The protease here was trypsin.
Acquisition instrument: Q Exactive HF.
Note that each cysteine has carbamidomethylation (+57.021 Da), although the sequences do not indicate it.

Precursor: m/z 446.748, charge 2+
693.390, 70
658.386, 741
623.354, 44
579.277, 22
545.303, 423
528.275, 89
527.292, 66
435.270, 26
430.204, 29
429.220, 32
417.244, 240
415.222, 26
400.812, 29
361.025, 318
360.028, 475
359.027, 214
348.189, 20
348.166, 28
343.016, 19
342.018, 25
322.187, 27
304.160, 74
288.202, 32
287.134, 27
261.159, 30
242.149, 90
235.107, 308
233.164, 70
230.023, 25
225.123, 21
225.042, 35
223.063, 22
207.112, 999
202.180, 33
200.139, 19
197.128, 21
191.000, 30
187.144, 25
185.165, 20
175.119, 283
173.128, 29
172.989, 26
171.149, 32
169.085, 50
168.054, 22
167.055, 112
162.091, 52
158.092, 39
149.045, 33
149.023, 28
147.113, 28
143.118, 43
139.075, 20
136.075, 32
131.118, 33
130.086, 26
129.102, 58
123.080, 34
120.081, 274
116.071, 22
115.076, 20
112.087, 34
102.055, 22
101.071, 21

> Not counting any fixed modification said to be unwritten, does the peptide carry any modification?
No.

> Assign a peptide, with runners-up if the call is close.
SFLQEIR
Match confidence: 0.95

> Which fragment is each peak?
mz,ion
207.112,a2
658.386,y5
545.303,y4
235.107,b2
175.119,y1
120.081,immonium F
417.244,y3
242.149,int(LQ)
528.275,y4-NH3
233.164,int(FL-CO)
527.292,y4-H2O
158.092,y1-NH3
112.087,immonium R-NH3
288.202,y2
261.159,int(FL)
102.055,immonium E
101.071,immonium Q
348.189,b3

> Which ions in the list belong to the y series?
y1, y2, y3, y4 and y5.

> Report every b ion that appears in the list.
b2 and b3.

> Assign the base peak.
You are looking at a2 at m/z 207.112, which corresponds to the first 2 residues (SF), charge 1+, minus CO.

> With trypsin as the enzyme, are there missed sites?
The peptide contains none.